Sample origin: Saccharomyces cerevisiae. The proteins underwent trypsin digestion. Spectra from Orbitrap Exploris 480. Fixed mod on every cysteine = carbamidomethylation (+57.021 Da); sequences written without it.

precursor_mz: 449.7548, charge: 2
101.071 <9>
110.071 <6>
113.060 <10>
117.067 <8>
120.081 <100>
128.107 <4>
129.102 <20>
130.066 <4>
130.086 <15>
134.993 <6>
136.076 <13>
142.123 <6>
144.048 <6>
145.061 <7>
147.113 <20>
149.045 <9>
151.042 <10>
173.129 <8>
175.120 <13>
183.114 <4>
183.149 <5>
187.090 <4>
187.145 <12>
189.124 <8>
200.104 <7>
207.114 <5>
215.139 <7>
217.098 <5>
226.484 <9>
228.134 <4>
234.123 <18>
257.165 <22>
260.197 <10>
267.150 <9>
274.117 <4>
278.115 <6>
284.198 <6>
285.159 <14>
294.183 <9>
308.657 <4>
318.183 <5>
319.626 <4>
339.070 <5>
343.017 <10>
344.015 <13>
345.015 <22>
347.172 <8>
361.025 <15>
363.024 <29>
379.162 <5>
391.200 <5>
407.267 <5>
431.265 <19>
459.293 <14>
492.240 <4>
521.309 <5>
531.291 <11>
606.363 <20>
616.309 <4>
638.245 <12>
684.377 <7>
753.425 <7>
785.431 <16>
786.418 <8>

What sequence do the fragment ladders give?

From precursor m/z 449.7548 and charge 2+, the neutral mass comes to 897.495 Da.

y series, read from the C-terminus, beginning at water plus a proton (19.018):
y1 147.113: +128.095 = K
y2 294.183: +147.070 = F
y3 407.267: +113.084 = L/I
y4 521.309: +114.042 = N
y5 684.377: +163.068 = Y
y6 785.431: +101.054 = T
Last y ion to MH+: 113.07 = L/I

b ladder, starting at 1.007 for a proton, read from the N-terminus:
b2 215.139: +214.132 = a gap consistent with L/I + T
b4 492.240: +277.101 = a gap consistent with N + Y
From the last b ion to the whole peptide (MH+, less water): 388.25 = an unresolved gap

For the matched peptide, ITYNLFK, the calculated mass is 897.496 Da. Telling L from I takes more than these masses.

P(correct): 0.99
Interpreted peaks:
120.081,imm. F
129.102,y(1)-H2O
147.113,y(1)
785.431,y(6)
130.086,y(1)-NH3
136.076,imm. Y
187.145,a(2)
294.183,y(2)
684.377,y(5)
215.139,b(2)
379.162,internal TYN
391.200,internal YNL
521.309,y(4)
407.267,y(3)
492.240,b(4)